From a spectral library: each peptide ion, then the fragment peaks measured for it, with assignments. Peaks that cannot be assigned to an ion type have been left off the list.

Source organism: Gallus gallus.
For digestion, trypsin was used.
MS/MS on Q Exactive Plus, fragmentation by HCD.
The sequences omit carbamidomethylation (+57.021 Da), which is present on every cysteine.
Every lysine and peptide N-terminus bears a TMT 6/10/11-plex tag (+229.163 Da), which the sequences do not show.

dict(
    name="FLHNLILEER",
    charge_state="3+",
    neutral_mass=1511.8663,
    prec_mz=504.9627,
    msms={102.055: (2.3, "immonium E"), 110.071: (100.0, "immonium H"), 112.087: (3.5, "immonium R-NH3"), 120.081: (7.2, "immonium F"), 158.092: (6.9, "y1-NH3"), 175.119: (27.5, "y1"), 199.180: (4.8, "internal LI-CO"), 200.139: (9.5, "internal NL-CO"), 227.175: (4.4, "internal LI"), 228.133: (4.3, "internal NL"), 230.169: (17.5, "tag ion"), 243.133: (7.0, "internal LE"), 252.109: (3.5, "internal HN"), 287.135: (6.7, "y2-NH3"), 304.161: (33.2, "y2"), 314.194: (50.7, "b3++"), 341.219: (2.7, "internal NLI"), 349.244: (4.9, "a1"), 371.215: (76.4, "b4++"), 377.237: (38.6, "b1"), 416.177: (3.0, "y3-NH3"), 427.756: (13.4, "b5++"), 433.202: (9.3, "y3"), 484.299: (2.2, "b6++"), 490.321: (70.8, "b2"), 529.260: (4.5, "y4-NH3"), 546.287: (36.1, "y4"), 599.390: (6.2, "a3"), 627.382: (19.6, "b3"), 659.370: (34.4, "y5"), 741.421: (3.5, "b4"), 772.454: (14.0, "y6"), 854.509: (2.5, "b5"), 869.464: (4.8, "y7-NH3"), 886.493: (9.7, "y7")}
)
Confidence: confident

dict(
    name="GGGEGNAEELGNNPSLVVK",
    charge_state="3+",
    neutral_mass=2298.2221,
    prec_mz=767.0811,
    msms={102.055: (13.2, "immonium E"), 157.097: (6.0, "internal PS-CO"), 167.081: (12.0, "internal PS-H2O"), 172.071: (9.3, "internal GN"), 185.091: (11.3, "internal PS"), 201.087: (7.4, "internal AE"), 229.093: (4.4, "internal NN"), 230.170: (30.7, "tag ion"), 259.093: (7.9, "internal EE"), 280.166: (8.6, "internal PSL-H2O"), 285.155: (4.4, "internal LGN"), 298.176: (14.1, "internal PSL"), 376.275: (73.7, "y1"), 397.246: (7.8, "internal PSLV"), 399.198: (4.4, "internal LGNN"), 401.236: (7.4, "b3"), 436.297: (7.1, "y6++"), 475.343: (100.0, "y2"), 530.276: (23.5, "b4"), 574.411: (71.3, "y3"), 587.295: (10.6, "b5"), 687.495: (34.8, "y4"), 701.338: (43.1, "b6"), 772.376: (43.1, "b7"), 774.526: (24.7, "y5"), 871.580: (82.8, "y6"), 901.418: (42.2, "b8"), 985.628: (6.9, "y7"), 1002.464: (13.9, "a9"), 1013.439: (4.9, "b9-NH3"), 1030.462: (77.5, "b9"), 1115.556: (5.5, "a10"), 1143.546: (27.3, "b10"), 1156.690: (5.3, "y9"), 1200.571: (10.1, "b11"), 1314.608: (14.5, "b12"), 1411.626: (5.3, "b13-NH3"), 1428.647: (14.0, "b13")}
)
Confidence: confident

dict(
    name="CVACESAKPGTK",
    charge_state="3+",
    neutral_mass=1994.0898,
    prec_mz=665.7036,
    msms={230.169: (100.0, "tag ion"), 362.206: (8.9, "a1"), 376.276: (27.8, "y1"), 390.200: (22.1, "b1"), 489.269: (9.5, "b2"), 494.832: (18.8, "y5++"), 530.349: (5.4, "y6++"), 534.348: (6.0, "y3"), 560.298: (9.5, "b3"), 573.866: (7.7, "y7++"), 631.397: (90.2, "y4"), 659.699: (12.2, "parent-H2O+++"), 682.855: (73.7, "b8++"), 718.396: (9.2, "y9++"), 720.331: (7.5, "b4"), 753.917: (14.7, "y10++"), 803.449: (15.2, "y11++"), 849.376: (15.2, "b5"), 936.405: (10.2, "b6"), 1007.443: (7.8, "b7"), 1364.704: (5.2, "b8")}
)
Confidence: confident

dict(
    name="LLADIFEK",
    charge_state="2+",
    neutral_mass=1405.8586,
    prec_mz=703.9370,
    msms={120.080: (8.0, "immonium F"), 230.169: (100.0, "tag ion"), 300.155: (5.9, "internal LAD"), 315.258: (31.4, "a1"), 343.253: (53.9, "b1"), 376.274: (44.8, "y1"), 428.342: (5.9, "a2"), 456.337: (37.4, "b2"), 505.318: (16.3, "y2"), 527.375: (13.8, "b3"), 642.400: (71.8, "b4"), 652.386: (27.3, "y3"), 755.486: (18.1, "b5"), 765.467: (35.1, "y4"), 880.493: (16.5, "y5"), 902.553: (13.7, "b6"), 951.532: (25.6, "y6"), 1031.592: (11.9, "b7"), 1064.618: (31.3, "y7")}
)
Confidence: confident

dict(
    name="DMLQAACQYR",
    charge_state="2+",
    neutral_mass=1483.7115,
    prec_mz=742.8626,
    msms={101.071: (22.6, "immonium Q"), 112.087: (14.1, "immonium R-NH3"), 133.043: (20.1, "immonium C(cam)"), 136.076: (30.2, "immonium Y"), 158.092: (31.0, "y1-NH3"), 175.119: (81.6, "y1"), 230.170: (70.6, "tag ion"), 232.076: (7.9, "internal AC"), 289.096: (19.7, "internal CQ"), 321.155: (20.3, "y2-NH3"), 338.183: (15.1, "y2"), 345.196: (100.0, "b1"), 448.242: (21.5, "a2"), 466.241: (10.3, "y3"), 476.237: (61.1, "b2"), 561.324: (15.3, "a3"), 589.321: (51.9, "b3"), 609.247: (8.8, "y4-NH3"), 626.271: (14.1, "y4"), 689.388: (13.9, "a4"), 717.379: (72.7, "b4"), 733.858: (18.1, "parent-H2O++"), 734.351: (27.7, "parent-NH3++"), 760.419: (9.1, "a5"), 768.343: (38.1, "y6"), 788.415: (60.5, "b5"), 831.460: (8.0, "a6"), 859.454: (59.6, "b6"), 879.374: (7.5, "y7-NH3"), 896.402: (36.4, "y7"), 991.490: (17.3, "a7"), 1009.486: (37.4, "y8"), 1019.480: (31.1, "b7"), 1140.525: (77.1, "y9"), 1147.537: (19.9, "b8")}
)
Confidence: confident

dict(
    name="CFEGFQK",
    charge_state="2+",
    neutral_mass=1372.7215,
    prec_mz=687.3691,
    msms={101.071: (2.7, "immonium Q"), 120.081: (5.4, "immonium F"), 230.170: (100.0, "tag ion"), 362.205: (22.4, "a1"), 376.275: (42.2, "y1"), 390.200: (37.8, "b1"), 487.306: (3.3, "y2-NH3"), 504.334: (22.2, "y2"), 509.272: (9.1, "a2"), 537.269: (13.4, "b2"), 638.314: (7.6, "a3"), 651.400: (7.2, "y3"), 666.311: (28.1, "b3"), 678.361: (7.9, "parent-H2O++"), 678.853: (6.5, "parent-NH3++"), 708.422: (31.8, "y4"), 723.332: (14.2, "b4"), 837.466: (19.3, "y5"), 842.404: (10.7, "a5"), 870.399: (18.2, "b5"), 984.536: (26.1, "y6"), 998.460: (15.3, "b6")}
)
Confidence: confident